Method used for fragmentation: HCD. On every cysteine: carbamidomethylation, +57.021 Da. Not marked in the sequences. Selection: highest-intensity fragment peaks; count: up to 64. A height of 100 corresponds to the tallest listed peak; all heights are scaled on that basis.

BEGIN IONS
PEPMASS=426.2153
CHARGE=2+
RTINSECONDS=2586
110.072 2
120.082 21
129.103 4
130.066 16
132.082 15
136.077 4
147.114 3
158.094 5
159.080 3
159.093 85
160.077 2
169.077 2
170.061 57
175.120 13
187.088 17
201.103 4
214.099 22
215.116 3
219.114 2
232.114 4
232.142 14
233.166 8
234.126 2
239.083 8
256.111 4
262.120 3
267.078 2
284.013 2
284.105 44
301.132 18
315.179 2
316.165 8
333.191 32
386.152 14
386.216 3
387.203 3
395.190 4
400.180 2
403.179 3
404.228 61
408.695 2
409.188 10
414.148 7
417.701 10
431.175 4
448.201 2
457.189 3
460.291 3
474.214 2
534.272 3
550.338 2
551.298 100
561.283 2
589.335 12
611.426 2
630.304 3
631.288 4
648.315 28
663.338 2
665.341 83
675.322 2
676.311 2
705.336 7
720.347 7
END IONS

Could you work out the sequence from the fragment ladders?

The precursor appears at m/z 426.2153 with charge 2+; its neutral mass is 850.416 Da.

y series | from C-terminus | start H2O + H+ (19.018):
y1 175.120: +156.102 = R
y2 232.142: +57.022 = G
y3 333.191: +101.049 = T
y4 404.228: +71.037 = A
y5 551.298: +147.070 = F
y6 665.341: +114.043 = N
Whole peptide (MH+) minus the last y ion: 186.08 = W

The b ladder begins at 1.007 (a proton) and is read from the N-terminus:
b2 301.132: +300.125 = tentatively H + Y, or N + W, order unknown
b3 448.201: +147.069 = F

The spectrum matches WNFATGR, whose calculated mass is 850.409 Da.

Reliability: 99%
Assigned peaks: y1 at 175.12, y2 at 232.14, y3 at 333.19, y4 at 404.23, y5 at 551.30, y6 at 665.34, b2 at 301.13, b3 at 448.20, y1-NH3 at 158.09, y2-NH3 at 215.12, y3-H2O at 315.18, y3-NH3 at 316.17, y4-H2O at 386.22, y4-NH3 at 387.20, y5-NH3 at 534.27, y6-NH3 at 648.32, b2-NH3 at 284.11, b3-NH3 at 431.18, prec-NH3(2+) at 417.70, internal FA at 219.11, internal NF-CO at 234.13, internal NF at 262.12, imm F at 120.08, imm W at 159.09